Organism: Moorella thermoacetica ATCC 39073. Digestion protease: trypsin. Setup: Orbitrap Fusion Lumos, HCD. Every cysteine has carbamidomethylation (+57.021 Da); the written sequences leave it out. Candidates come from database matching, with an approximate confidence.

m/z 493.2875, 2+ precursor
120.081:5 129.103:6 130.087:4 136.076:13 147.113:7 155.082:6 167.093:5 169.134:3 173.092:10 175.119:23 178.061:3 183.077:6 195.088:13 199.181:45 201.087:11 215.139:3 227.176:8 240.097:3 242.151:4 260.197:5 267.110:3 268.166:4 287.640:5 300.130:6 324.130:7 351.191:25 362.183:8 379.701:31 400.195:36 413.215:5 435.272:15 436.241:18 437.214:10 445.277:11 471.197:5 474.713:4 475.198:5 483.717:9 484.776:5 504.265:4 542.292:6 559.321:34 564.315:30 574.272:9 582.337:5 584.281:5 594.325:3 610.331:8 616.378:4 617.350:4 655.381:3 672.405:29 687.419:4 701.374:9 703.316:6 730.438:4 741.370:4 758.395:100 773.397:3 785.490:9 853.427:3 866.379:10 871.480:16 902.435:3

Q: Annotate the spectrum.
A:
147.113	y1
260.197	y2
445.277	y4
559.321	y5
672.405	y6
785.490	y7
201.087	b2
129.103	y1-18
130.087	y1-17
542.292	y5-17
655.381	y6-17
183.077	b2-18
173.092	a2
484.776	precursor-17^2

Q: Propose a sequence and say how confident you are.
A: EAIINGQLK (98%)
Apparently also in the isolation window: RENPLYEHFDR, 3+, precursor 492.57. Ions: y1 175.119, b3 400.195, y3 437.214, y4 574.272, b5 610.331, y5 703.316, b6 773.397, y6 866.379, b7 902.435